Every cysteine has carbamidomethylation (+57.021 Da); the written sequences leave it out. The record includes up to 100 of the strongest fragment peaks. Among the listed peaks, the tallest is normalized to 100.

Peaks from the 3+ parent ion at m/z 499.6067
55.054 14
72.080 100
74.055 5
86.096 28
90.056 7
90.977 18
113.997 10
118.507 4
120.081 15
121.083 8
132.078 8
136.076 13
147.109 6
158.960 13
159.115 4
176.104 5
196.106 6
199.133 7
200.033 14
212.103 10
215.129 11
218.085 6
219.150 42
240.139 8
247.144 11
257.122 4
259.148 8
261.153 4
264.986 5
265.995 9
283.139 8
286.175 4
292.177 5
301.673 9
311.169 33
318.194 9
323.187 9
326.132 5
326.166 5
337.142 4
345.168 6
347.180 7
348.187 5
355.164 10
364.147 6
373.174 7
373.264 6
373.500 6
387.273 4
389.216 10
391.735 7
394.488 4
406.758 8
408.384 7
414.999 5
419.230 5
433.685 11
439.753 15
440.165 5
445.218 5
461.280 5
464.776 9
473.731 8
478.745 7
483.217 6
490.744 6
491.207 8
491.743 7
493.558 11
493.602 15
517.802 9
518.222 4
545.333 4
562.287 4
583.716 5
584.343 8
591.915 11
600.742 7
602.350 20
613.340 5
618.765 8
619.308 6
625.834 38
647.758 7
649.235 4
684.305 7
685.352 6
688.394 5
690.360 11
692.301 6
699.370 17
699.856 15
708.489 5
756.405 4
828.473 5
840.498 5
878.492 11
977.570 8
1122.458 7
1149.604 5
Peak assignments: 602.350 [y5], 878.492 [y7 +YI], 439.753 [y7(2+)], 977.570 [y8 +V], 517.802 [y9(2+) +G], 1149.604 [y10 +D], 625.834 [y11(2+) +T], 699.370 [y12(2+) +F], 247.144 [b2 +VF], 348.187 [b3 +T], 619.308 [b6 +DGV], 584.343 [y5-18], 690.360 [y12-18(2+)], 219.150 [a2], 493.602 [precursor-18(3+)], 364.147 [internal-FTD], 373.174 [internal-TDGV], 72.080 [imm(V)], 86.096 [imm(L/I)], 120.081 [imm(F)], 136.076 [imm(Y)]
Best hit: VFTDGVYITQ[Deamidated]KPK (strong)
PTMs: deamidation on Q10
Molecular formula: C70H109N15O21
Calculated mass: 1495.7922 Da
Share of listed intensity explained: 40%
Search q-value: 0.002
Precursor neutral mass: 1495.798 Da
Residues whose order the peaks leave open: Y7-I8, T9-K13

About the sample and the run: The biological material was derived from Haloferax mediterranei ATCC 33500. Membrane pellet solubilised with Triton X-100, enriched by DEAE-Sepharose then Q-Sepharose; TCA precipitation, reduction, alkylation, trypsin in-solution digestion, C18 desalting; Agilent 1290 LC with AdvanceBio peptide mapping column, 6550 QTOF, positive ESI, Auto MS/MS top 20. Sample details: strain: R-4 (ATCC 33500); material: membrane fraction (detergent micelles); genotype: wild type; treatment: anaerobic with 50 mM nitrate (denitrifying); time: 6 days anaerobic incubation; medium: 20% salt water with 0.5% yeast extract; extract: Triton X-100 solubilised membrane proteins; method: reversed-phase peptide LC, positive ESI QTOF, Auto MS/MS. The proteins had been digested by trypsin. Fragmentation type: CID.